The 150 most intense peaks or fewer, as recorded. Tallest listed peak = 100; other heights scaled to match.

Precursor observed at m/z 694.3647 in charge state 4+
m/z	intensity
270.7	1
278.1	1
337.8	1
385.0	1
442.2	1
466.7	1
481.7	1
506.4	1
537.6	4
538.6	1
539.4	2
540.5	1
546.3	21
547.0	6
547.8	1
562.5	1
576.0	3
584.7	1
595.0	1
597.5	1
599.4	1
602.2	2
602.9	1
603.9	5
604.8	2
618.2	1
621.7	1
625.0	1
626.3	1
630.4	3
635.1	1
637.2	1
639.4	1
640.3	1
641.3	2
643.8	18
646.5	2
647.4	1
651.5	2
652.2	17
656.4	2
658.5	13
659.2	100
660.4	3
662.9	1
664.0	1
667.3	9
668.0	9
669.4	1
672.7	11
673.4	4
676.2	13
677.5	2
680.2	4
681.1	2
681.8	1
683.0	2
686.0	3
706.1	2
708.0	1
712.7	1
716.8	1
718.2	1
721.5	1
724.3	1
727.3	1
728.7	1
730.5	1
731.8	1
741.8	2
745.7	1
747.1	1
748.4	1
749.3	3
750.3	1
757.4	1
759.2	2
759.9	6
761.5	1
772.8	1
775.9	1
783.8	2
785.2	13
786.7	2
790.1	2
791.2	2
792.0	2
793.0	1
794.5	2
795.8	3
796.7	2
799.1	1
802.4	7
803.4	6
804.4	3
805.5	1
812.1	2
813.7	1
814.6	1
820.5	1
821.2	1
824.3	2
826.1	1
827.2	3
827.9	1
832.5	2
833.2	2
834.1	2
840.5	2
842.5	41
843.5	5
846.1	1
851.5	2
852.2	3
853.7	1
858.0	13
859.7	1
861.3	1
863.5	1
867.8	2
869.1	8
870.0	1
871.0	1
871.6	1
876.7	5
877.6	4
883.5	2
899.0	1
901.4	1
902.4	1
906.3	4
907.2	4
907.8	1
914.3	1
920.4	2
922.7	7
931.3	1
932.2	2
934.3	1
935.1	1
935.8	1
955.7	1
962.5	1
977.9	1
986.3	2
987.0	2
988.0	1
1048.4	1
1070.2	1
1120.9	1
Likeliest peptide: GLSLQHIGRPHSGIDDC(+57.02)KNIANIMK (99%)
Theoretical neutral mass: 2773.4116 Da
Error: +6.5 ppm
Protein match: ERI1 exoribonuclease 3 (ERI3, O43414)
Position in protein: 297-321
Organism: Homo sapiens
Stretches of unproven order: G1-I7, G8-R9, P10-H11, S12-D15, N19-K25
Fragment ions:
y9(2+) 546.3
y10(2+) 603.9
b18(3+) 658.5
y18(3+) 676.2
b7 749.3
b7 13C 750.3
b15(2+) 785.2
y14(2+) 790.1
b16(2+) 842.5
y16(2+) 907.2
b17(2+) 922.7

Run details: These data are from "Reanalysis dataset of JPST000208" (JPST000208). Organism: Homo sapiens. The sample: material: cultured cells; health: colorectal cancer; mixed cell lines: SW480 (non-metastatic) and SW620 (metastatic). Protease: trypsin. The experiment used LTQ Orbitrap Velos as its mass spectrometer. Fragment tolerance: 0.5 m/z.